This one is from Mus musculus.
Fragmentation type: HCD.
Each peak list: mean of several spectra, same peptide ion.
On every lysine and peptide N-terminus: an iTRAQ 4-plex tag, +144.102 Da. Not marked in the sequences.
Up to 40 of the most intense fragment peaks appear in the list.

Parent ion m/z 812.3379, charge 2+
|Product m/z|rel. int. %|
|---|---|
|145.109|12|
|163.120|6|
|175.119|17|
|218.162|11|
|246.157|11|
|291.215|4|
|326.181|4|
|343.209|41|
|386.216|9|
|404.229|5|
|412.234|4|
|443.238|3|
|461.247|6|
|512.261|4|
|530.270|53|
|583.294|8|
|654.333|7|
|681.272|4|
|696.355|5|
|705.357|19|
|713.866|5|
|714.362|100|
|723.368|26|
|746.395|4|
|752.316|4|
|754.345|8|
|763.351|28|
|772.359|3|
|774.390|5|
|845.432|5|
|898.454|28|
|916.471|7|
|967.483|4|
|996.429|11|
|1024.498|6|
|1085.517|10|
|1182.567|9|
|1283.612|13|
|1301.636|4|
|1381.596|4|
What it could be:
#1 TGTGS(ph)PFAGNS(ph)PAR, very high
Formula: C59[13C]3H100N19[15N]O27P2
Protein: Zinc finger CCCH domain-containing protein 4 (Zc3h4, Q6ZPZ3)
Protein positions: 1266-1279
Taxon: Mus musculus
Residues whose order the peaks leave open: G2-T3, P6-F7, G9-S11, P12-A13
Matched peaks: 175.12 -> y1; 343.21 -> y3; 681.27 -> y6; 752.32 -> y7; 996.43 -> y9; 246.16 -> b1; 404.23 -> b3; 461.25 -> b4; 326.18 -> y3-NH3; 412.23 -> y4-H3PO4; 583.29 -> y6-H3PO4; 654.33 -> y7-H3PO4; 898.45 -> y9-H3PO4; 386.22 -> b3-H2O; 443.24 -> b4-H2O; 530.27 -> b5-H3PO4; 774.39 -> b7-H3PO4; 845.43 -> b8-H3PO4; 218.16 -> a1; 763.35 -> prec-H3PO4^2; 145.11 -> intact tag